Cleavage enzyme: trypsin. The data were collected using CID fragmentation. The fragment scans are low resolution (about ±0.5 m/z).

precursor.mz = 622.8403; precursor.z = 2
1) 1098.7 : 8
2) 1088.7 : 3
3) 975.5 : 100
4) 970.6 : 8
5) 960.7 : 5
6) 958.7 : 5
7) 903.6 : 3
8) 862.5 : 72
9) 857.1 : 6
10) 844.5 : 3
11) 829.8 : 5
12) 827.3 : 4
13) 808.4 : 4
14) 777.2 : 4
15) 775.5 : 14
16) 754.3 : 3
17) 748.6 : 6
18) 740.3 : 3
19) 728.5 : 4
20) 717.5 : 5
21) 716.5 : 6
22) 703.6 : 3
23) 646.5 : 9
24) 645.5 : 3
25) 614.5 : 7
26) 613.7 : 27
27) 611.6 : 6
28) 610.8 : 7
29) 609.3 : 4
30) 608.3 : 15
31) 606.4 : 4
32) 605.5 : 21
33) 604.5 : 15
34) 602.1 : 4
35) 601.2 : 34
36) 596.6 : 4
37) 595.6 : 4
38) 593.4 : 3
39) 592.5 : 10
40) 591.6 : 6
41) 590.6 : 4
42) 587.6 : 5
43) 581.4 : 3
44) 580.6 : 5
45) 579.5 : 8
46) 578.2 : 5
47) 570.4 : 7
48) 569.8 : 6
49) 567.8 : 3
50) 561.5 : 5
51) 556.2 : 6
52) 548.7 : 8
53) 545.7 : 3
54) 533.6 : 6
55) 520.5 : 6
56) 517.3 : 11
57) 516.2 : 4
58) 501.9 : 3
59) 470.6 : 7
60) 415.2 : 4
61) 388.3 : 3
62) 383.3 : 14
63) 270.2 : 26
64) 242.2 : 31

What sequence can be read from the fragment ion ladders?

Precursor: m/z 622.8403; charge: 2+; neutral mass: 1243.666 Da.

Take water plus a proton (19.018) as the start and read the y series from the C-terminus:
y(n) 388.3: +369.3 = an open gap
y(n) 517.3: +129.0 = E
y(n) 646.5: +129.2 = E
y(n) 775.5: +129.0 = E
y(n) 862.5: +87.0 = S
y(n) 975.5: +113.0 = L/I
y(n) 1088.7: +113.2 = L/I
Interval from the last y ion to the full peptide (MH+): 156.0 = V with the terminal +57.02

b series, reading in from the N-terminus, initial value a proton (1.007):
b2 270.2: +269.2 = a gap consistent with L/I + R
b3 383.3: +113.1 = L/I
b(n) 728.5: +345.2 = an open gap
b(n) 970.6: +242.1 = a gap consistent with E + L/I, or K/Q + N
b(n) 1098.7: +128.1 = K/Q
The gap from the last b ion to the whole peptide (MH+, less water) is 128.0, which corresponds to K/Q

Across the two ladders, b 970.6 to the complement of y 388.3: 113.2 = L/I

The match is [+57.0215]-VLISEEEIQK (calculated mass 1243.666 Da). The mass differences alone cannot distinguish L from I or K from Q.

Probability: 85%
Fragment matches:
  975.5 y8
  862.5 y7
  242.2 a2
  613.7 p-H2O++
  270.2 b2
  383.3 b3
  775.5 y6
  517.3 y4
  646.5 y5
  1098.7 b9
  970.6 b8
  728.5 b6
  388.3 y3
  1088.7 y9
  844.5 y7-H2O